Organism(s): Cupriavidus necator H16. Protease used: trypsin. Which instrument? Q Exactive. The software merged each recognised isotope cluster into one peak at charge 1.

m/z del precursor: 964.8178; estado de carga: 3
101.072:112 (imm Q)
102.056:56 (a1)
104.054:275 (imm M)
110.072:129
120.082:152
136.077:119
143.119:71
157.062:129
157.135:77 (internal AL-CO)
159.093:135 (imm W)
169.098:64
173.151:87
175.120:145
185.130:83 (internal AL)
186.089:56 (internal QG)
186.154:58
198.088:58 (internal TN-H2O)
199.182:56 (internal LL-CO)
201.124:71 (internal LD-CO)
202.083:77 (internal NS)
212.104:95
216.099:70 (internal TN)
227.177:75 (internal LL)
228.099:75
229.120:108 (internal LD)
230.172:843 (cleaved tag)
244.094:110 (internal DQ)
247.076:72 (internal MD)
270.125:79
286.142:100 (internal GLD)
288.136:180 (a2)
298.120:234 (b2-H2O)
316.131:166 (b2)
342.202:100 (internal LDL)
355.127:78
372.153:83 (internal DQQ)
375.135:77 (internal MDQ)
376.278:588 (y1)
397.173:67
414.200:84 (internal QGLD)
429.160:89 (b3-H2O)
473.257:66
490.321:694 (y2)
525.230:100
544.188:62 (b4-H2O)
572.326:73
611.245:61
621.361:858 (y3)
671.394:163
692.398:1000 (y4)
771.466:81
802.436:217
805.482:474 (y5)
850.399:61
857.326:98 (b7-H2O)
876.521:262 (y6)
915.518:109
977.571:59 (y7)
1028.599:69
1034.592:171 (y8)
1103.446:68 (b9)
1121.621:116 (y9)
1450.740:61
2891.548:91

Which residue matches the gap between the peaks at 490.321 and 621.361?
Measured gap 131.040 versus residue mass 131.040: a match to methionine (M).

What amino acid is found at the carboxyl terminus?
K = lysine.

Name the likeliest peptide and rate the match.
EWMDQQGLDLLLGGTNSGTALAMNK(tmt) [0.99]

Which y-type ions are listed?
y1, y2, y3, y4, y5, y6, y7, y8 and y9.

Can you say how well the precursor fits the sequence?
The expected m/z is 964.8193, making the error -1.5 ppm.

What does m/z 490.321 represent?
Peak m/z 490.321 -> y2: the last 2 residues (NK), charge 1+.